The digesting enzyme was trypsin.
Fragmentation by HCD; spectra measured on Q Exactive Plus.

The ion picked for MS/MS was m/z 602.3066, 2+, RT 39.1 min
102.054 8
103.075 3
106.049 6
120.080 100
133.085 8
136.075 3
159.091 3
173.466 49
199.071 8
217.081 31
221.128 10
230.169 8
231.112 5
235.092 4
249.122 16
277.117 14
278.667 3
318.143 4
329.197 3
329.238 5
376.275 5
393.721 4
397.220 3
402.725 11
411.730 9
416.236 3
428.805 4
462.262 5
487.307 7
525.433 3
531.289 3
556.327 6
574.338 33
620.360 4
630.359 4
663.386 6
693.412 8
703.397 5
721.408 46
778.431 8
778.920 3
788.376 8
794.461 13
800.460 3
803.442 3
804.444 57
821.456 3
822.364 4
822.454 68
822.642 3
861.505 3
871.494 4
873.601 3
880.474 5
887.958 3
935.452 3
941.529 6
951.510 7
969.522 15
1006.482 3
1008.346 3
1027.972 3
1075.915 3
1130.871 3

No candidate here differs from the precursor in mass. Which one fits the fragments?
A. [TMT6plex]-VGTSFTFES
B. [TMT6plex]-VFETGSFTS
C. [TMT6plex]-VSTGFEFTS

It is A, [TMT6plex]-VGTSFTFES. Matching the b and y ions to the spectrum gives 8 for A, 2 for B and 4 for C.

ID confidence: secure, 99%
Annotation: 120.08 imm. F, 822.45 b6, 804.44 b6-H2O, 721.41 b5, 574.34 b4, 217.08 y2-H2O, 249.12 internal-FT, 969.52 b7, 277.12 internal-FE, 794.46 a6, 221.13 internal-FT-CO, 693.41 a5, 102.05 imm. E, 230.17 tag ion, 951.51 b7-H2O, 487.31 b3, 941.53 a7, 556.33 b4-H2O, 106.05 y1, 231.11 internal-FT-H2O, 329.24 b1, 703.40 b5-H2O, 235.09 y2